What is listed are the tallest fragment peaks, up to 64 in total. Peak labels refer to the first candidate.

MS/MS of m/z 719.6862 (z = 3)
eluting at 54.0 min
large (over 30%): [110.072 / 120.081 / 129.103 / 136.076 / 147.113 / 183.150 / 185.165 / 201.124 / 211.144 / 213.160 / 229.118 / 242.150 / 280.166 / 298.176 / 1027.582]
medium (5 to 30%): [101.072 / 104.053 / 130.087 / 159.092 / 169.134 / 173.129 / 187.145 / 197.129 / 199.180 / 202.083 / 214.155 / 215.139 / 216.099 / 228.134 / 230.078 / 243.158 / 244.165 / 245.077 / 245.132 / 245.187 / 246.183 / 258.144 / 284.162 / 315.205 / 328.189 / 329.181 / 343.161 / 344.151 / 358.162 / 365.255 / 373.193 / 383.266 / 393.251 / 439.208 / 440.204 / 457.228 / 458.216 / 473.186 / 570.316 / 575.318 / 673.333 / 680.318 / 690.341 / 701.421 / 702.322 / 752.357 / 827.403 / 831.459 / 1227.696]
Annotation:
- a(2), 185.165
- immonium F, 120.081
- y(1), 147.113
- y(1)-H2O, 129.103
- immonium H, 110.072
- b(2), 213.160
- b(3), 328.189
- y(1)-NH3, 130.087
- y(5), 575.318
- y(6), 690.341
- int LDE, 358.162
- immonium Q, 101.072
- int DLDE, 473.186
- y(2), 246.183
- y(7), 827.403
- y(11)²⁺, 680.318
- y(3)-H2O, 315.205
Proposed sequence: LVDLDELFEQQHN[Deamidated]NQSVK [fairly confident, 85%]; alternatively LVDLDELFEQQHNN[Deamidated]QSVK [doubtful, 5%]
Positional isomers that this scan does not fully resolve.
PTMs: deamidation on N13; Theoretical neutral mass: 2156.0386 Da; Precursor mass error: -0.8 ppm; Matched intensity: 31%; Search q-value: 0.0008; Protein's organism: Saccharomyces cerevisiae; Precursor neutral mass: 2156.037 Da; Residues whose order the peaks leave open: L1-V2, L4-L7, F8-Q11, N14-S16

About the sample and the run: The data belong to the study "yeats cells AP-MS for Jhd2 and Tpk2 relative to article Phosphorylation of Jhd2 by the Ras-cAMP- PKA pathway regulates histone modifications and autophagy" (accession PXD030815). The analysed material came from Saccharomyces cerevisiae. Experimental condition: material: affinity-purified protein complexes from cell lysate; medium: YPD rich medium; time: grown to OD600 1.0; extract: anti-FLAG or IgG bead affinity purification, on-bead trypsin digest. The digesting enzyme was trypsin. Mass spectrometer Q Exactive HF, fragmentation HCD.